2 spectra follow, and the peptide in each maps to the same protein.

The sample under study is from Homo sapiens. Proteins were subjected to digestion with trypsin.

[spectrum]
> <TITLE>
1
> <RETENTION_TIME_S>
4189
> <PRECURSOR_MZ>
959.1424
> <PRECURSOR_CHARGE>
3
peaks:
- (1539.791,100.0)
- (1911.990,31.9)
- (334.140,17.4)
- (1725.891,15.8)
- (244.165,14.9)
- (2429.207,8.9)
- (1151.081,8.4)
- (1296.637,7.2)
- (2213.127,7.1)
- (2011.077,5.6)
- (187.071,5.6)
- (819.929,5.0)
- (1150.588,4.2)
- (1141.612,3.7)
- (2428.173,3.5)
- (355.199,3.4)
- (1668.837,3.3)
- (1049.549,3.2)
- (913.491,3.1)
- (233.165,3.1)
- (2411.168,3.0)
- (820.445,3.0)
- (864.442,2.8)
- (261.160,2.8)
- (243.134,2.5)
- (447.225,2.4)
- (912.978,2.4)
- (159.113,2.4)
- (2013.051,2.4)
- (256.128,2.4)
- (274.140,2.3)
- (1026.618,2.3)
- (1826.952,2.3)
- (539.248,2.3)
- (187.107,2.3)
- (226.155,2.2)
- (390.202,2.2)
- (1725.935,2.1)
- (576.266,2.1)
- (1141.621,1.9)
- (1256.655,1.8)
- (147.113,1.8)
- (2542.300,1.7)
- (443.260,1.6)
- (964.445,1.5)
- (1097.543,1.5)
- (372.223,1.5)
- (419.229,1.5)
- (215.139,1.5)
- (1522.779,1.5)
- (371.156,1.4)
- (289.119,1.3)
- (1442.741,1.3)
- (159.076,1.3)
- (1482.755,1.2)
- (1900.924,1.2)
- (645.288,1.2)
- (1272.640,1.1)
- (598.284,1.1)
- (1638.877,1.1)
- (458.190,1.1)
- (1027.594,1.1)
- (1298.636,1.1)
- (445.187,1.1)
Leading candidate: GEFLESDSVSVSVPWDDSLRGAVAGAPK - near certain, 99%
Fragment annotation: 1539.791 = y15, 1911.990 = y19, 334.140 = b3, 1725.891 = y17, 244.165 = y2, 2429.207 = y24, 1151.081 = y23(2+) isotope, 2213.127 = y22, 2011.077 = y20, 187.071 = b2, 819.929 = y16(2+), 1150.588 = y23(2+), 355.199 = y4-17, 1049.549 = y21(2+), 233.165 = int. FL-28, 2411.168 = y24-18, 261.160 = int. FL, 243.134 = int. LE, 447.225 = b4, 912.978 = y18(2+), 159.113 = int. SV-28, 256.128 = int. SVS-18, 274.140 = int. SVS, 1026.618 = y11, 187.107 = int. SV, 226.155 = y2-18, 390.202 = int. EFL, 576.266 = b5, 1141.621 = y12, 1256.655 = y13, 147.113 = y1, 2542.300 = y25, 443.260 = y5, 372.223 = y4, 419.229 = a4, 215.139 = int. LE-28, 1522.779 = y15-17, 1442.741 = y14, 159.076 = a2, 645.288 = b6-18, 1638.877 = y16

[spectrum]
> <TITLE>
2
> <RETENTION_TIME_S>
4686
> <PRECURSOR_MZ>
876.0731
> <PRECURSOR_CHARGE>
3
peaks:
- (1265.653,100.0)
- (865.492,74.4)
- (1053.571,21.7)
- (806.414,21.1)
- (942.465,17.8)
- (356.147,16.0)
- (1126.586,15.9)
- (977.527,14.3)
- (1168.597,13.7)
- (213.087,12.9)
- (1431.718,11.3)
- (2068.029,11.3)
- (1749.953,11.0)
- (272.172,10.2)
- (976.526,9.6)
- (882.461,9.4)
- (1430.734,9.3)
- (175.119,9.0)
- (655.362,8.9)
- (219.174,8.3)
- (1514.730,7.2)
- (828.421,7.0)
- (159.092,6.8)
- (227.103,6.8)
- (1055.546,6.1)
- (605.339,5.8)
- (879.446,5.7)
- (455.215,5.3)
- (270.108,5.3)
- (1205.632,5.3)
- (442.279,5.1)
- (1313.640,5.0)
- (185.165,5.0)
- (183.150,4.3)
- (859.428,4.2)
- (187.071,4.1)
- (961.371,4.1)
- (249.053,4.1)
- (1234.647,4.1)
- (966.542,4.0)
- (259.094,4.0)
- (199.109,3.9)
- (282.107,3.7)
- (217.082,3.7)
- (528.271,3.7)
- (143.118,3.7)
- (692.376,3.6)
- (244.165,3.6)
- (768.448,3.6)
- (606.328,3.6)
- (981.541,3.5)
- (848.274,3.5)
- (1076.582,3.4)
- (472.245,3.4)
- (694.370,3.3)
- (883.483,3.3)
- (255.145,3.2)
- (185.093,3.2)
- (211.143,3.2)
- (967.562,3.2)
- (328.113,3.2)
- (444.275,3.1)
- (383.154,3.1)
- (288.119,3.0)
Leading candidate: EESEEDELGETLPDSTPLGFYLR - near certain, 99%
Fragment annotation: 1265.653 = y11, 865.492 = y7, 1053.571 = y9, 1168.597 = y10, 213.087 = int. PD, 175.119 = y1, 655.362 = y5, 270.108 = int. GET-18, 183.150 = int. LP-28, 187.071 = int. GE, 961.371 = b8, 966.542 = y8, 259.094 = b2, 199.109 = int. TP, 217.082 = int. ES, 768.448 = y6, 848.274 = b7, 185.093 = int. PD-28, 211.143 = int. LP, 328.113 = b3-18, 288.119 = int. GET

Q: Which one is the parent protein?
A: Nestin (NES, P48681).